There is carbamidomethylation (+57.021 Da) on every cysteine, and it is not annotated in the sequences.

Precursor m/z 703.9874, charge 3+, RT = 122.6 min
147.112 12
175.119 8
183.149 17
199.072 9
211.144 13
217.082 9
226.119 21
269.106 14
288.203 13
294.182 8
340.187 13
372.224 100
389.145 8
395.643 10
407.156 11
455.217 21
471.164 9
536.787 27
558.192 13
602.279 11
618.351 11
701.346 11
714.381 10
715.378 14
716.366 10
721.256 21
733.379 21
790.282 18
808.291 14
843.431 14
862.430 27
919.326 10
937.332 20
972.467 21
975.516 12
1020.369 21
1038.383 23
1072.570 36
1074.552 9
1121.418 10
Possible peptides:
  HMSDSYSETPLEDFVPQK: 99%
Mods: none; Theoretical neutral mass: 2108.9361 Da; Backbone bonds with an ion: 13 of 17; Source protein: Protein RRP5 homolog (PDCD11, Q14690); Protein positions: 1262-1279; Protein's organism: Homo sapiens; Precursor neutral mass: 2108.940 Da; Order not fixed by the main ion series: H1-M2, S3-D4, F14-V15, P16-Q17
Peak assignments:
147.112 12 y1
175.119 8 none
183.149 17 PL-28 internal
199.072 9 SE-18 internal
211.144 13 PL internal
217.082 9 SE internal
226.119 21 PQ internal
269.106 14 b2
288.203 13 none
294.182 8 none
340.187 13 PLE internal
372.224 100 y3
389.145 8 none
395.643 10 b7-18^2
407.156 11 none
455.217 21 none
471.164 9 b4
536.787 27 y9^2
558.192 13 b5
602.279 11 PLEDF internal
618.351 11 y5
701.346 11 PLEDFV internal
714.381 10 none
715.378 14 y6-18
716.366 10 y6-17
721.256 21 b6
733.379 21 y6
790.282 18 b7-18
808.291 14 b7
843.431 14 none
862.430 27 y7
919.326 10 b8-18
937.332 20 b8
972.467 21 none
975.516 12 y8
1020.369 21 b9-18
1038.383 23 b9
1072.570 36 y9
1074.552 9 none
1121.418 10 none

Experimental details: The origin of the sample is Homo sapiens. Recorded for this sample: material: peripheral blood mononuclear cell nuclear extract; treatment: none (nuclear proteome); extract: nuclear extract, FASP digest; method: label-free, SAX fractionation; fraction: SAX pH 3. Fragmentation used: HCD.